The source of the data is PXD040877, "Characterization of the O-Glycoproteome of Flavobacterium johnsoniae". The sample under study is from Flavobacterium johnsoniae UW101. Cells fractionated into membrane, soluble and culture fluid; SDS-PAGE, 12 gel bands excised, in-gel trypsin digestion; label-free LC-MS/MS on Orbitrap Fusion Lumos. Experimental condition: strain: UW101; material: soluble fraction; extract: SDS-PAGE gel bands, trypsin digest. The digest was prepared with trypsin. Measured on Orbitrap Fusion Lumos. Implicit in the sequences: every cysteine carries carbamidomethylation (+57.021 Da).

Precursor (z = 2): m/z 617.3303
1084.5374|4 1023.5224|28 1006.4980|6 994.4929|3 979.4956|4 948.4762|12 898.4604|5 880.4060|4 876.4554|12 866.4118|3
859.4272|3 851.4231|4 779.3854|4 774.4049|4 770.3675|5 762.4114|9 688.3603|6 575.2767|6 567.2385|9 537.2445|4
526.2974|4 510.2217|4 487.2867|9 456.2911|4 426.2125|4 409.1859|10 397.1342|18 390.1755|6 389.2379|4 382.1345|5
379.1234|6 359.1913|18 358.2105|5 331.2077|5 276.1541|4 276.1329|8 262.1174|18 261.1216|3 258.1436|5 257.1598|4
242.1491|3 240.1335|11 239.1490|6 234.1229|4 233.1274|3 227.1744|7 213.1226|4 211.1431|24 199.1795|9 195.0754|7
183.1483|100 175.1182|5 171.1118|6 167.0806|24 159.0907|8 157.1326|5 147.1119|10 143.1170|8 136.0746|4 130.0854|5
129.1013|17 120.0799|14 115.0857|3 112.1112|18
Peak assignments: 147.1119 [y1 +K], 359.1913 [y3 +PD], 487.2867 [y4 +K], 762.4114 [y6 +FQ], 876.4554 [y7 +N], 1023.5224 [y8 +F], 211.1431 [b2 +(+26)-AI], 358.2105 [b3 +F], 129.1013 [y1-H2O], 130.0854 [y1-NH3], 859.4272 [y7-NH3], 1006.4980 [y8-NH3], 183.1483 [a2], 234.1229 [internal FN-CO], 257.1598 [internal QK], 262.1174 [internal FN], 276.1329 [internal FQ], 390.1755 [internal NFQ], 409.1859 [internal FNF], 537.2445 [internal FNFQ], 120.0799 [imm. F]
Rank 1: (+26)-AIFNFQKPDK
Confidence: 80%
Alternatives: anything else, probability 20%
Measured neutral mass: 1232.646 Da